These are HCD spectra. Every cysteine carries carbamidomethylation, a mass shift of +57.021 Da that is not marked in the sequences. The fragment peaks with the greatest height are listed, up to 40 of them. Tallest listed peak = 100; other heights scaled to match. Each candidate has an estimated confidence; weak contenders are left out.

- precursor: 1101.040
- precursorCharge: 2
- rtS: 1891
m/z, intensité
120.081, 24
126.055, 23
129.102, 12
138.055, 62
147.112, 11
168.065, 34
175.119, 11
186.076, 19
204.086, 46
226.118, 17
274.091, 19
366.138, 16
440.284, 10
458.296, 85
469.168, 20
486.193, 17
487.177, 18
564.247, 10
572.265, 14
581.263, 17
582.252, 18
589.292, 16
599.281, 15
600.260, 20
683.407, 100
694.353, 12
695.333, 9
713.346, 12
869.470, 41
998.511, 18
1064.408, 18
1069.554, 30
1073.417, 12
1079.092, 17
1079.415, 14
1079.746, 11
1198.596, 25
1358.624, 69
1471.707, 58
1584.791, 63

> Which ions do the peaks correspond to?
147.112 (y1); 458.296 (y4); 683.407 (y6); 869.470 (y8); 998.511 (y9); 1069.554 (y10); 1198.596 (y11); 1358.624 (y12); 1471.707 (y13); 1584.791 (y14); 129.102 (y1-H2O); 440.284 (y4-H2O); 486.193 (b6-H2O); 487.177 (b6-NH3); 599.281 (b7-H2O); 600.260 (b7-NH3); 713.346 (b8-NH3); 226.118 (internal PQ)

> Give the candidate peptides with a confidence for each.
STGSNGILLCEAEGEPQPTIK
Certainty: near certain, 99%

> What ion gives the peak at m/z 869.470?
The signal at m/z 869.470 is annotated y8: the last 8 residues (GEPQPTIK), charge 1+.

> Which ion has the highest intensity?
That peak, m/z 683.407, is y6: the last 6 residues (PQPTIK), charge 1+.